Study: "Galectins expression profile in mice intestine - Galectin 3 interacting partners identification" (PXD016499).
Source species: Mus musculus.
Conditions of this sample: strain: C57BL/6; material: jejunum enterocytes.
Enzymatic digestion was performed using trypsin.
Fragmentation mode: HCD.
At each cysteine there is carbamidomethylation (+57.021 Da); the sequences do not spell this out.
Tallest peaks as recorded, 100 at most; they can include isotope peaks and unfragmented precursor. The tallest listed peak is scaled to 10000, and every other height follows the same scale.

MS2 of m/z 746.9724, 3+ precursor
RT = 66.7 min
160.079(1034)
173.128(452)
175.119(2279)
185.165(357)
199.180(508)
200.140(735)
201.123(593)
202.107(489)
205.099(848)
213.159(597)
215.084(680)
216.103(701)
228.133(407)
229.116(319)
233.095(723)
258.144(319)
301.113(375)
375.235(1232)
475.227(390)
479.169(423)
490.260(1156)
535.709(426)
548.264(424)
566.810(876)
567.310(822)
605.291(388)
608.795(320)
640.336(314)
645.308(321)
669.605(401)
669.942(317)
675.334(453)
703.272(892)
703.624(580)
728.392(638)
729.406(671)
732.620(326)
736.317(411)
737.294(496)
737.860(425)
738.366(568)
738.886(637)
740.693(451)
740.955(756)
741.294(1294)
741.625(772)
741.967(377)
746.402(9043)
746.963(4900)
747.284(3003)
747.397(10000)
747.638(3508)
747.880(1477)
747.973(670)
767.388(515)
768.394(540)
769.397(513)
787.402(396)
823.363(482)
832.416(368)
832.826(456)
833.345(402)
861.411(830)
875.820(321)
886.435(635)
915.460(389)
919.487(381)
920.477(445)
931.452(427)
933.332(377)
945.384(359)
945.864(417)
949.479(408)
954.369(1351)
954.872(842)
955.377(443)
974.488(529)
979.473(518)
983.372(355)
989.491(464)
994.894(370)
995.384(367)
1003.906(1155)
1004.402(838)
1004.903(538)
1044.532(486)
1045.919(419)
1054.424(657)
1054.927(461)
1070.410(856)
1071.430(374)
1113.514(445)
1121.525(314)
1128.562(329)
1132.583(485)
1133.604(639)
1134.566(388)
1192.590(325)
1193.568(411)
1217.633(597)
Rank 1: MTVNESEQLVSCSMDDTVR with a calcium ion in place of two protons (+37.947 Da); the site is not settled - highly likely, 90%
Taxon: Mus musculus; Neutral mass: 2237.895 Da
Matched peaks: 175.119 y1, 954.369 y16²⁺, 741.294 precursor-NH3³⁺, 375.235 y3, 490.260 y4, 1003.906 y17²⁺, 1070.410 b9, 205.099 a2, 954.872 y16²⁺ M+1, 1004.402 y17²⁺ M+1, 741.625 precursor-NH3³⁺ M+1, 740.955 precursor-H2O³⁺, 233.095 b2, 215.084 b2-H2O, 1054.424 y18²⁺, 1004.903 y17²⁺ M+2, 823.363 y7, 1054.927 y18²⁺ M+1, 832.826 y14²⁺, 955.377 y16²⁺ M+2, 535.709 y9²⁺, 945.864 y16-NH3²⁺, 736.317 y6, 669.605 y17³⁺, 605.291 y5, 994.894 y17-H2O²⁺, 945.384 y16-H2O²⁺, 983.372 y8, 669.942 y17³⁺ M+1